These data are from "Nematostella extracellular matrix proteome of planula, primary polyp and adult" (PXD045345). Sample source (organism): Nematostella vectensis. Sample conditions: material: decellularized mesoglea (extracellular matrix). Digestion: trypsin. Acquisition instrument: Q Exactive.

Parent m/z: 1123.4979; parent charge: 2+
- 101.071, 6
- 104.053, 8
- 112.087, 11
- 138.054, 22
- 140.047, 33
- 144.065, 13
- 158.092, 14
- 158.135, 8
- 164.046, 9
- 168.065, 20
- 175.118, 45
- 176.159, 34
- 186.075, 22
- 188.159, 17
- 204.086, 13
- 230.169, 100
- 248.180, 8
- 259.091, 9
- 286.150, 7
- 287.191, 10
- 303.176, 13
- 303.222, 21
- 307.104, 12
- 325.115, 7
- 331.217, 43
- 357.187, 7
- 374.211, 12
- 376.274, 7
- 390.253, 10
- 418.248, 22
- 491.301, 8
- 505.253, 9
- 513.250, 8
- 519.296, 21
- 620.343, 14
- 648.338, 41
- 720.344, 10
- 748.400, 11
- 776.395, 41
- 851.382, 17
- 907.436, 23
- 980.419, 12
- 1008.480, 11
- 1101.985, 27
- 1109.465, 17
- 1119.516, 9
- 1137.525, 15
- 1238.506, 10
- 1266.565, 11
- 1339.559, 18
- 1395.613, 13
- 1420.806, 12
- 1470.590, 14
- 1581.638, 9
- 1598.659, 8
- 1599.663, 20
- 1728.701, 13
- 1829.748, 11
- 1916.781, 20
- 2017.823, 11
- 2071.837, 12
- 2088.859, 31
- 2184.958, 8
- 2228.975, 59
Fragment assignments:
| m/z | ion |
|---|---|
| 101.071 | immonium Q |
| 104.053 | immonium M |
| 112.087 | immonium R-NH3 |
| 158.092 | y1-NH3 |
| 175.118 | y1 |
| 230.169 | intact tag |
| 259.091 | internal EE |
| 286.150 | y3-NH3 |
| 303.176 | y3 |
| 303.222 | a1 |
| 331.217 | b1 |
| 357.187 | y4-NH3 |
| 374.211 | y4 |
| 390.253 | a2 |
| 418.248 | b2 |
| 491.301 | a3 |
| 505.253 | y5 |
| 519.296 | b3 |
| 620.343 | a4 |
| 648.338 | b4 |
| 720.344 | y7 |
| 748.400 | a5 |
| 776.395 | b5 |
| 851.382 | y8 |
| 907.436 | b6 |
| 980.419 | y9 |
| 1008.480 | b7 |
| 1109.465 | y10 |
| 1119.516 | b8-H2O |
| 1137.525 | b8 |
| 1238.506 | y11 |
| 1266.565 | b9 |
| 1339.559 | y12 |
| 1395.613 | b10 |
| 1470.590 | y13 |
| 1581.638 | y14-NH3 |
| 1598.659 | y14 |
Rank 1: [TMT6plex]-TSTEQMTEEEMSQMAGAR
Reliability: 99%
PTMs: a TMT 6/10/11-plex tag on the N-terminus; Calculated monoisotopic mass: 2244.9864 Da; Matched intensity: 59%; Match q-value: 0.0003; Protein match: L-fucose kinase (NEMVEDRAFT_v1g168454, A7SAS0); Protein positions: 301-318; Protein's organism: Nematostella vectensis; Precursor neutral mass: 2244.981 Da